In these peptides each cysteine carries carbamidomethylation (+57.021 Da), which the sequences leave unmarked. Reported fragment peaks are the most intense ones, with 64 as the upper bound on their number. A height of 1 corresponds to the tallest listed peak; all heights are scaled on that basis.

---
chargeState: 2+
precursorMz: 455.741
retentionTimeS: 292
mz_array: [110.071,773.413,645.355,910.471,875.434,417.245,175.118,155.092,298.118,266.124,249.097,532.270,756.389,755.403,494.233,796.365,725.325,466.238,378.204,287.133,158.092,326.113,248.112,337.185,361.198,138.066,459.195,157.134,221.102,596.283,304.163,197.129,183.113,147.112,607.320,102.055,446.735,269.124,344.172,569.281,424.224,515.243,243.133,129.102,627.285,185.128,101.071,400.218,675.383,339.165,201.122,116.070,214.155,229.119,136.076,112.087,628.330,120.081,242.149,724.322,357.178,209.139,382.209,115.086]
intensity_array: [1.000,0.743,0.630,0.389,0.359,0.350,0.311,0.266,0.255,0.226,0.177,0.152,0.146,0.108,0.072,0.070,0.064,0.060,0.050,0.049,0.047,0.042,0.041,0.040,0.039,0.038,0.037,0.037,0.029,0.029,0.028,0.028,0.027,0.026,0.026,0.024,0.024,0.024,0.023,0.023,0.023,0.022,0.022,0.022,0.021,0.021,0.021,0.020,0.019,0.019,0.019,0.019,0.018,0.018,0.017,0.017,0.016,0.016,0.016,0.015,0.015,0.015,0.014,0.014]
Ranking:
1. HQLDLER, probability 0.99
Formula: C38H63N13O13 | Calculated monoisotopic mass: 909.4668 Da | Explained intensity: 75%
Fragment annotation: y1 at 175.118, y2 at 304.163, y3 at 417.245, y4 at 532.270, y5 at 645.355, y6 at 773.413, b2 at 266.124, b4 at 494.233, b5 at 607.320, y1-17 at 158.092, y2-17 at 287.133, y3-17 at 400.218, y4-17 at 515.243, y5-17 at 628.330, y6-18 at 755.403, y6-17 at 756.389, y6-18^2 at 378.204, b2-18 at 248.112, b2-17 at 249.097, b3-18 at 361.198, a4 at 466.238, p-18^2 at 446.735, p at 910.471, LD-28 internal at 201.122, QL-28 internal at 214.155, LD internal at 229.119, QL internal at 242.149, LE internal at 243.133, QLD internal at 357.178, imm Q at 101.071, imm E at 102.055, imm H at 110.071, imm R-17 at 112.087

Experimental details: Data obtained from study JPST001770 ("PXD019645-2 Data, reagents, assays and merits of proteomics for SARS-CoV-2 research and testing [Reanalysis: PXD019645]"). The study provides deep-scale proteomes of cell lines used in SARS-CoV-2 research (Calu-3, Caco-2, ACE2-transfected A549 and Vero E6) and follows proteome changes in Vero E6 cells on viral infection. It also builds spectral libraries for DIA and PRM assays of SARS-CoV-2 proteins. Cleavage enzyme: trypsin. Data acquired on Orbitrap Fusion Lumos.